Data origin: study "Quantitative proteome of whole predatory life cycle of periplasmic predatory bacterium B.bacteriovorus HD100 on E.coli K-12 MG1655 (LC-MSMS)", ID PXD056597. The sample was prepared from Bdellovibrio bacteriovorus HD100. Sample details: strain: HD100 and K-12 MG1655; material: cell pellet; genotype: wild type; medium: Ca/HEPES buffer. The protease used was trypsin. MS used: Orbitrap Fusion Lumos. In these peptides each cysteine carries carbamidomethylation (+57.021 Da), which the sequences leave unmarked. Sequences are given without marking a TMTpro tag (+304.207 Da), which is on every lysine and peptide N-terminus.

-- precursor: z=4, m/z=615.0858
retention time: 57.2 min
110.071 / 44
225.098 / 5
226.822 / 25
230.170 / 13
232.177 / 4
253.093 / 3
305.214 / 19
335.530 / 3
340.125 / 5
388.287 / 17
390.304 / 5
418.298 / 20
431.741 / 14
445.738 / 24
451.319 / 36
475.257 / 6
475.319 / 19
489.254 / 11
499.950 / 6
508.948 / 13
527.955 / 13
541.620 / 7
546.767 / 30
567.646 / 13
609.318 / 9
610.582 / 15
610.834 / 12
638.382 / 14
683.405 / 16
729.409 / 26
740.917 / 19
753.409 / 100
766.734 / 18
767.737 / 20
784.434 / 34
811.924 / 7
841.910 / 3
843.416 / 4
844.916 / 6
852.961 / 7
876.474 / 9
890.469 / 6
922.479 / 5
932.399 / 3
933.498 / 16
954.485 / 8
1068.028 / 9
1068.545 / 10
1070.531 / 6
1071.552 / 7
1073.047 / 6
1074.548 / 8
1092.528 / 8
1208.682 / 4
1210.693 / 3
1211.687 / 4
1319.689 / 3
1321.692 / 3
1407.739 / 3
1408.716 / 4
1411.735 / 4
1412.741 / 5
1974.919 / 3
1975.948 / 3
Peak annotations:
ion	m/z
H immonium	110.071
int(HS)	225.098
int(DH)	253.093
whole tag	305.214
int(DHS)	340.125
a(1)	390.304
b(1)	418.298
b(5)^2+	445.738
y(1)	451.319
b(2)	475.319
b(6)^2+	489.254
b(8)^3+	508.948
b(9)^3+	527.955
b(7)^2+	546.767
precursor-H2O^4+	610.582
precursor-NH3^4+	610.834
b(3)	638.382
y(6)^2+	683.405
y(3)	729.409
y(7)^2+	740.917
b(4)	753.409
y(8)^2+	784.434
y(9)^2+	852.961
y(4)	876.474
b(5)	890.469
b(11)^2+	922.479
y(5)	933.498
b(7)	1092.528
Potential peptides: {"IGYDHSDKGFDYK": "99%"}
Mods: only the fixed ones | Theoretical neutral mass: 2456.3158 Da | Matched intensity: 66% | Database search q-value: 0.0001 | Source protein: S-adenosylmethionine synthase (metK, Q6MPK2) | Residues: 76-88 | Protein's organism: Bdellovibrio bacteriovorus | Observed mass: 2456.314 Da | Order not shown by the fragments: none